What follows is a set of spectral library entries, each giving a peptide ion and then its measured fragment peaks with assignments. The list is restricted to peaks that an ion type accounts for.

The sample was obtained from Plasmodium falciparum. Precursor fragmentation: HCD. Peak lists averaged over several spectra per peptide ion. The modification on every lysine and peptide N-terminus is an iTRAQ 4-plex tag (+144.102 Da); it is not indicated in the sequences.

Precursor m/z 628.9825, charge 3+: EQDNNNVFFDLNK
102.055 / 15% Imm-E
145.109 / 22% intact tag
200.141 / 8% internal-LN-CO
214.120 / 7% internal-NV
228.136 / 9% internal-LN
229.094 / 15% internal-NN
230.079 / 13% internal-DN
244.094 / 9% internal-QD
263.104 / 12% internal-FD
274.153 / 11% b1
291.216 / 98% y1
388.233 / 15% y2-NH3
402.213 / 17% b2
405.260 / 60% y2
410.173 / 11% internal-FFD
517.240 / 28% b3
518.344 / 61% y3
631.284 / 25% b4
633.372 / 52% y4
745.327 / 45% b5
780.441 / 54% y5
831.373 / 7% a6
842.344 / 17% b6-NH3
859.370 / 100% b6
927.510 / 49% y6
958.441 / 29% b7
P(correct): 99%

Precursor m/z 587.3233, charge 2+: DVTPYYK
136.076 / 14% Imm-Y
145.108 / 15% intact tag
173.129 / 2% internal-VT-CO
199.108 / 2% internal-TP
201.124 / 2% internal-VT
233.129 / 6% internal-PY-CO
260.138 / 52% b1
261.124 / 6% internal-PY
291.216 / 51% y1
331.211 / 13% a2
357.701 / 3% y4^2
359.206 / 26% b2
408.226 / 2% y5^2
432.259 / 6% a3
442.243 / 25% b3-H2O
454.280 / 49% y2
460.254 / 21% b3
578.319 / 6% precursor-H2O^2
617.343 / 17% y3
692.375 / 2% a5
714.397 / 100% y4
720.372 / 3% b5
797.437 / 3% y5-H2O
815.445 / 20% y5
914.514 / 9% y6
P(correct): 99%

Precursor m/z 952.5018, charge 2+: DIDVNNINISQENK
145.108 / 23% intact tag
198.088 / 4% internal-SQ-H2O
200.140 / 6% internal-NI-CO
201.124 / 4% internal-IS
216.098 / 7% internal-SQ
226.083 / 4% internal-EN-H2O
228.135 / 9% internal-NI
229.094 / 16% internal-NN
244.094 / 5% internal-EN
260.137 / 43% b1
291.216 / 59% y1
342.178 / 5% internal-NNI
345.226 / 7% a2
373.221 / 14% b2
388.232 / 8% y2-NH3
405.259 / 36% y2
488.249 / 100% b3
516.292 / 7% y3-H2O
534.303 / 15% y3
645.336 / 6% y4-NH3
662.362 / 7% y4
701.362 / 16% b5
731.383 / 8% y5-H2O
732.374 / 6% y5-NH3
749.394 / 32% y5
787.410 / 4% a6
798.379 / 4% b6-NH3
815.405 / 22% b6
862.479 / 9% y6
928.492 / 8% b7
959.495 / 5% y7-NH3
976.521 / 19% y7
1042.534 / 5% b8
1089.607 / 6% y8
1203.648 / 4% y9
1317.693 / 6% y10
P(correct): 99%

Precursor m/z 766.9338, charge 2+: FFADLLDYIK
136.076 / 19% Imm-Y
145.108 / 31% intact tag
201.124 / 6% internal-DL-CO
219.113 / 5% internal-FA
229.118 / 8% internal-DL
264.183 / 13% a1
273.204 / 4% y1-H2O
291.216 / 93% y1
292.179 / 38% b1
334.140 / 6% internal-FAD
342.202 / 6% internal-DLL
404.300 / 45% y2
439.248 / 19% b2
510.284 / 25% b3
567.364 / 82% y3
625.312 / 100% b4
682.391 / 36% y4
710.401 / 6% a5
738.397 / 34% b5
757.929 / 4% precursor-H2O^2
795.474 / 26% y5
851.481 / 12% b6
908.560 / 32% y6
966.507 / 43% b7
1023.585 / 20% y7
1094.623 / 23% y8
1129.572 / 7% b8
1241.692 / 28% y9
P(correct): 99%

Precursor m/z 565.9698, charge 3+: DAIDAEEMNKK
145.108 / 29% intact tag
187.072 / 14% internal-DA
260.136 / 47% b1
282.210 / 8% y2^2
291.215 / 66% y1
330.719 / 5% y3-NH3^2
331.173 / 38% b2
339.232 / 13% y3^2
404.752 / 50% y4^2
416.263 / 22% a3
460.268 / 16% y5-H2O^2
469.274 / 39% y5^2
524.790 / 7% y6-H2O^2
533.796 / 14% y6^2
559.285 / 80% b4
559.967 / 26% precursor-H2O^3
563.414 / 17% y2
569.313 / 100% y7^2
617.818 / 4% y8-H2O^2
618.317 / 7% y8-NH3^2
626.827 / 52% y8^2
630.324 / 23% b5
677.456 / 23% y3
683.370 / 21% y9^2
703.349 / 5% b10^2
718.888 / 28% y10^2
731.373 / 4% a6
759.366 / 19% b6
808.498 / 16% y4
888.409 / 12% b7
937.540 / 11% y5
P(correct): 99%

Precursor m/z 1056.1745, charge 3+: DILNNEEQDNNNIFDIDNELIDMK
145.109 / 16% intact tag
200.140 / 11% internal-LN-CO
201.124 / 11% internal-DI-CO
216.098 / 6% internal-NE-CO
226.083 / 8% internal-NE-H2O
228.135 / 14% internal-LN
229.094 / 16% internal-NN
229.119 / 9% internal-DI
230.078 / 17% internal-DN
243.134 / 5% internal-EL
244.093 / 20% internal-NE
260.137 / 32% b1
263.103 / 6% internal-FD
291.216 / 80% y1
341.110 / 6% internal-DNE-H2O
343.161 / 5% internal-IDN
345.226 / 11% a2
357.177 / 7% internal-NEL
359.120 / 12% internal-DNE
373.221 / 40% b2
422.257 / 100% y2
458.310 / 11% a3
472.207 / 8% internal-IDNE
486.306 / 38% b3
537.284 / 43% y3
600.349 / 32% b4
650.369 / 22% y4
714.391 / 19% b5
715.384 / 11% b5 iso1
763.453 / 18% y5
843.436 / 27% b6
955.453 / 6% b7-NH3
972.478 / 21% b7
1006.537 / 10% y7
1100.538 / 9% b8
1121.567 / 14% y8
1349.671 / 6% y10
1496.750 / 8% y11
P(correct): 99%